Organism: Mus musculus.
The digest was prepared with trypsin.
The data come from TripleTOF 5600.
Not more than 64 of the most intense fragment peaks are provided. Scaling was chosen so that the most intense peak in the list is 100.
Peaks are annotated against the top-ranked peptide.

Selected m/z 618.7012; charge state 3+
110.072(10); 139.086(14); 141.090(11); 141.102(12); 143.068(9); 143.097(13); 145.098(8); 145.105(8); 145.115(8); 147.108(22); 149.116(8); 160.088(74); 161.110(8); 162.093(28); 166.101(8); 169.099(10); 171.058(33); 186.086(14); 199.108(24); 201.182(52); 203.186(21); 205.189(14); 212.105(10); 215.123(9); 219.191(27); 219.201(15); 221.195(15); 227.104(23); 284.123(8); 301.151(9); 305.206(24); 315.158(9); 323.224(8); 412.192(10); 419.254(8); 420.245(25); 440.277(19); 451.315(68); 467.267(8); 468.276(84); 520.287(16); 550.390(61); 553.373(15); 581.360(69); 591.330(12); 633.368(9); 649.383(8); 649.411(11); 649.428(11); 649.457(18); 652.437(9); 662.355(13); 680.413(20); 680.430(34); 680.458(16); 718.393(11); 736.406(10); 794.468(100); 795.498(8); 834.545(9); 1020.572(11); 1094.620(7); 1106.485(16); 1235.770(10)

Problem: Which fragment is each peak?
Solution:
794.468,b4
468.276,b1
581.360,b2
451.315,y1
550.390,y2
680.430,b3
440.277,a1
649.457,y3
553.373,a2
1020.572,b6
652.437,a3
834.545,y5
284.123,int(PEG)

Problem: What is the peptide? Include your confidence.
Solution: (itraq8)-YLVNPEGQVVK(itraq8), 0.99

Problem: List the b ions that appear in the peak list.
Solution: b1, b2, b3, b4 and b6.

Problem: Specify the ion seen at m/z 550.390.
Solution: m/z 550.390 is y2: the last 2 residues (VK), charge 1+.